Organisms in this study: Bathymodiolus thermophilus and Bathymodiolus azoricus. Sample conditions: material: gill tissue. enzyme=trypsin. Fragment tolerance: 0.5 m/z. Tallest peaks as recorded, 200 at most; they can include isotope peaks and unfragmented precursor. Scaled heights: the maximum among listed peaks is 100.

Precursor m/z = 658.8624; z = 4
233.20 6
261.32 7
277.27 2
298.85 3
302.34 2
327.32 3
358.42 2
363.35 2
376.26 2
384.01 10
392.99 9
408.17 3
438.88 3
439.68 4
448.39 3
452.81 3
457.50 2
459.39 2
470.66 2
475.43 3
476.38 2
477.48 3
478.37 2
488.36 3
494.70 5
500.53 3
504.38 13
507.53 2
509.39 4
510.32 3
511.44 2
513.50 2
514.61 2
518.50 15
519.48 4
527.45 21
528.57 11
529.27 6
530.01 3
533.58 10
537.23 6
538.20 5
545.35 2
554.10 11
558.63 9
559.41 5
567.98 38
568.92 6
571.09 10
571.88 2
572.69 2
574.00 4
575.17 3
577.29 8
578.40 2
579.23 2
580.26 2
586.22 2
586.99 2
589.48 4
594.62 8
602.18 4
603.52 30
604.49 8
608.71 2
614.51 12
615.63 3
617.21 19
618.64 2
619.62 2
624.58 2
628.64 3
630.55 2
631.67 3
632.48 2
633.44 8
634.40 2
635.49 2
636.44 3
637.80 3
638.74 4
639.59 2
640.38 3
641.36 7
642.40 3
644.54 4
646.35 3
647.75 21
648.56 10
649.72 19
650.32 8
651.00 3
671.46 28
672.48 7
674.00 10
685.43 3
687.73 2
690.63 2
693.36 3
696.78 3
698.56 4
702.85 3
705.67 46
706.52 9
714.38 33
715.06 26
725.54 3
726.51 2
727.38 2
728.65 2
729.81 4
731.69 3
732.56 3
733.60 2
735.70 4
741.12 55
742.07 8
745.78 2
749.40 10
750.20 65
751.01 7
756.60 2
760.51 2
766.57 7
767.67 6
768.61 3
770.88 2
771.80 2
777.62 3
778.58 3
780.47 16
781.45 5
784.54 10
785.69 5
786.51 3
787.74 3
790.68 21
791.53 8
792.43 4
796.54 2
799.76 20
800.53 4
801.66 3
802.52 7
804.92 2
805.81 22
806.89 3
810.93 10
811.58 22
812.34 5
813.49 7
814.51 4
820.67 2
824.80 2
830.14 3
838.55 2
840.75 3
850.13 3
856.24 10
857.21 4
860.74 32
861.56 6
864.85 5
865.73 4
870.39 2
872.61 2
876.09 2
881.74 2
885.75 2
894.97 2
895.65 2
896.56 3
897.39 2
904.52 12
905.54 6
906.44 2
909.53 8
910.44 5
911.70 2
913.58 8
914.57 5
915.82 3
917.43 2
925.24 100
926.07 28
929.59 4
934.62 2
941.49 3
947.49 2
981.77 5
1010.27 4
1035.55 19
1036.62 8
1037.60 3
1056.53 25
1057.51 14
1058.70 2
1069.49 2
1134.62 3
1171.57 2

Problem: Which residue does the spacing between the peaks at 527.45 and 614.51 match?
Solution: The step is 87.06; serine (S) has residue mass 87.03 and matches it.

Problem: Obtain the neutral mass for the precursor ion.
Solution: From (m/z − 1.00728) × 4 we get 2631.420 Da.

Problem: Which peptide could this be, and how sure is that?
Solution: SITFKDVLMVADGDKVEIGSPLVAK (very strong, 99%)

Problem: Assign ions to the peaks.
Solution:
392.99 y8²⁺
518.50 b9²⁺
527.45 y5
533.58 y16³⁺
567.98 b10²⁺
571.09 y11²⁺ or y17-H2O³⁺
577.29 b5
578.40 b5 13C
603.52 b11²⁺
614.51 y6
615.63 y6 13C
617.21 b17³⁺
671.46 y7
672.48 y7 13C
674.00 b19³⁺
705.67 y14-H2O²⁺
714.38 y14²⁺
741.12 y15-H2O²⁺
750.20 y15²⁺
784.54 y8
785.69 y8 13C
799.76 y16²⁺
810.93 b15²⁺
860.74 b16²⁺
904.52 b8
905.54 b8 13C
913.58 y9
914.57 y9 13C
925.24 b17²⁺
1035.55 b9
1036.62 b9 13C
1134.62 b10